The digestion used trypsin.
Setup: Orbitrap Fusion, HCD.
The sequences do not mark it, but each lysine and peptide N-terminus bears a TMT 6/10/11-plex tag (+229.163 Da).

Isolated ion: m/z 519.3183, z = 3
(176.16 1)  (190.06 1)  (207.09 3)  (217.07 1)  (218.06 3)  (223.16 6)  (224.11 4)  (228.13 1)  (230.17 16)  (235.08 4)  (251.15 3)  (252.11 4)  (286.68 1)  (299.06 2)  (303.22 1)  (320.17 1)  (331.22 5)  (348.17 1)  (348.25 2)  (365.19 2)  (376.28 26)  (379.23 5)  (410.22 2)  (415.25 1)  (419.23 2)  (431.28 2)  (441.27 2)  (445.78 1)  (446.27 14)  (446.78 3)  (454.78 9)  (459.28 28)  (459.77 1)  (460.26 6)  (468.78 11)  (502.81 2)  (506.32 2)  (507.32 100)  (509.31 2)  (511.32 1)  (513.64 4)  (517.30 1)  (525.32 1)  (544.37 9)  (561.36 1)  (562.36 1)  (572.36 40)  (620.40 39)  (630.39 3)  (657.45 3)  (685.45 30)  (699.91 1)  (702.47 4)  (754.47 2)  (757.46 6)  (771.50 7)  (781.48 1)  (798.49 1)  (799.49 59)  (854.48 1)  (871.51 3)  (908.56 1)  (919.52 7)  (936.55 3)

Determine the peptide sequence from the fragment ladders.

The 3+ precursor ion, m/z 519.3183, has neutral mass 1554.933 Da.

Take water plus a proton (19.018) as the start and read the y series from the C-terminus:
y1 376.28: +357.26 = K(+229.16)
y2 507.32: +131.04 = M
y3 620.40: +113.08 = L/I
y4 757.46: +137.06 = H
y5 871.51: +114.05 = N
What is left from the last y ion to MH+: 684.43 = a stretch of undetermined residues

b-ion series, N-terminus onward, starting at 1.007 (a proton):
b1 331.22: +330.21 = T with the terminal +229.16
b2 459.28: +128.06 = Q
b3 572.36: +113.08 = L/I
b4 685.45: +113.09 = L/I
b5 799.49: +114.04 = N
b6 936.55: +137.06 = H
From the last b ion to the whole peptide (MH+, less water): 601.38 = a stretch of undetermined residues

Peptide match TQLLNHIMK; calc. mass 1554.932 Da. Telling L from I takes more than these masses.

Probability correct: 99%
Fragment ions: internal HI-CO = 223.16, internal NH-CO = 224.11, internal LN = 228.13, tag ion = 230.17, internal HI = 251.15, internal NH = 252.11, a1 = 303.22, b1 = 331.22, internal LNH = 365.19, y1 = 376.28, y4++ = 379.23, a2 = 431.28, b2-H2O = 441.27, b2 = 459.28, b6-H2O++ = 459.77, b6-NH3++ = 460.26, b6++ = 468.78, y2 = 507.32, precursor-NH3+++ = 513.64, b7++ = 525.32, a3 = 544.37, b3 = 572.36, y3 = 620.40, a4 = 657.45, b4 = 685.45, y4 = 757.46, a5 = 771.50, b5-H2O = 781.48, b5 = 799.49, y5-NH3 = 854.48, y5 = 871.51, a6 = 908.56, b6-NH3 = 919.52, b6 = 936.55